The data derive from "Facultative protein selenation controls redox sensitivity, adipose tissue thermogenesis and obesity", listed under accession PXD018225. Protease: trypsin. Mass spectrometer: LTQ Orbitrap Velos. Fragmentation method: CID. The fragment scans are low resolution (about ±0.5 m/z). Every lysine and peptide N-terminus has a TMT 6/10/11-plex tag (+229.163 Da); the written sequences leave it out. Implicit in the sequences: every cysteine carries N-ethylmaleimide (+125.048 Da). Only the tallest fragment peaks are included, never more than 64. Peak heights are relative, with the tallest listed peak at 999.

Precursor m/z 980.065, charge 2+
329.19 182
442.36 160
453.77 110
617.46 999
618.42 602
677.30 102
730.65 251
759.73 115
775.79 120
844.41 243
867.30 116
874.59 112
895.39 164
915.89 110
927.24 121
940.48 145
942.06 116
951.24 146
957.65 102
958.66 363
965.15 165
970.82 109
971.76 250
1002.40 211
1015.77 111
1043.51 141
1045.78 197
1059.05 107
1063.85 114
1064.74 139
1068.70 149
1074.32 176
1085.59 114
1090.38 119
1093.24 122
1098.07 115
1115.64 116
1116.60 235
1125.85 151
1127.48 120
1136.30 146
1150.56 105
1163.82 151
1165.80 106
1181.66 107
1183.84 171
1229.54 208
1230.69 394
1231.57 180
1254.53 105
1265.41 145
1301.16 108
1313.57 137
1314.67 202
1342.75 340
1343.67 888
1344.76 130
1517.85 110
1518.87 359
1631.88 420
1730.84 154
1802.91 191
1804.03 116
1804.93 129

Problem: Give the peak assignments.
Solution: 617.46 is y4, 844.41 is y6, 957.65 is y7, 1085.59 is y8, 1313.57 is y9, 1517.85 is y11, 759.73 is y11(2+), 329.19 is b1, 442.36 is b2, 874.59 is b5, 1002.40 is b6, 1115.64 is b7, 1229.54 is b8, 1342.75 is b9, 940.48 is y7-NH3, 1068.70 is y8-NH3, 730.65 is y5 or y10(2+)

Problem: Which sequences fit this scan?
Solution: VLGFCQLNLPSGK (99%)